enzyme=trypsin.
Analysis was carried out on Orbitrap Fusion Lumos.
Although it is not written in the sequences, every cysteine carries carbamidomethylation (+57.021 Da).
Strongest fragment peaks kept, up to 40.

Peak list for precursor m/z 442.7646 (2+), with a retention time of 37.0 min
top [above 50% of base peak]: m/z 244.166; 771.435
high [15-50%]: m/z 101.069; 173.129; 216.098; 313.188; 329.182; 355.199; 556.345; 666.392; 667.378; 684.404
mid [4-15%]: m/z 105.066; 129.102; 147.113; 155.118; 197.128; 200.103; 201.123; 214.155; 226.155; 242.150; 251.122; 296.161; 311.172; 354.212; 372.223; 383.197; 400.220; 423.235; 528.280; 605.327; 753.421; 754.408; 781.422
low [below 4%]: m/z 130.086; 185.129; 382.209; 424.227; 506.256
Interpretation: LSQLAQPK
Confidence: almost certain
Modifications: none
Molecular formula: C39H69N11O12
Precursor mass error: +2.2 ppm
Explained intensity: 79%
Cleavages seen: 6 of 7
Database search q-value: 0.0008
Observed mass: 883.515 Da
Order not shown by the fragments: L4-A5
Marked peaks: 129.102 is y_1-H2O, 130.086 is y_1-NH3, 147.113 is y_1, 173.129 is a_2, 185.129 is int. LA, 200.103 is int. AQ, 201.123 is b_2, 214.155 is int. QL-CO, 216.098 is int. SQ, 226.155 is y_2-H2O, 242.150 is int. QL, 244.166 is y_2, 311.172 is b_3-H2O, 313.188 is int. QLA, 329.182 is b_3, 354.212 is y_3-H2O, 355.199 is y_3-NH3, 372.223 is y_3, 400.220 is int. SQLA, 556.345 is y_5, 667.378 is y_6-NH3, 684.404 is y_6, 753.421 is y_7-H2O, 754.408 is y_7-NH3, 771.435 is y_7